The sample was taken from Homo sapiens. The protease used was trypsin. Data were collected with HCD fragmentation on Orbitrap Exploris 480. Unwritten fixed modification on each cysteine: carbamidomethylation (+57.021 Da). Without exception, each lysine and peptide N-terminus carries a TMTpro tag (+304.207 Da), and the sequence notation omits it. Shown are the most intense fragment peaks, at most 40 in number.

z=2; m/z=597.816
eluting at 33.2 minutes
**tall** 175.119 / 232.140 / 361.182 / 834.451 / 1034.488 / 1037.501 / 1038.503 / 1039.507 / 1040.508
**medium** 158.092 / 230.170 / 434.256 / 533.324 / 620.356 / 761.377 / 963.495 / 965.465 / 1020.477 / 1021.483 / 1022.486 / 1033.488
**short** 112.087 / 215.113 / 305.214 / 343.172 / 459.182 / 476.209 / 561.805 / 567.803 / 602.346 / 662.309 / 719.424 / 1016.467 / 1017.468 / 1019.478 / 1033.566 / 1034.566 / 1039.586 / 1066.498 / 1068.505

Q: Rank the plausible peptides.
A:
#1 EVSVDEGR [secure]

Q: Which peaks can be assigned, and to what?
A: 112.087 (Imm-R-NH3), 158.092 (y1-NH3), 175.119 (y1), 215.113 (y2-NH3), 232.140 (y2), 305.214 (cleaved tag), 343.172 (y3-H2O), 361.182 (y3), 434.256 (b1), 459.182 (y4-NH3), 476.209 (y4), 533.324 (b2), 602.346 (b3-H2O), 620.356 (b3), 662.309 (y6), 719.424 (b4), 761.377 (y7), 834.451 (b5), 963.495 (b6)

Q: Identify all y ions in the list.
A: y1, y2, y3, y4, y6 and y7.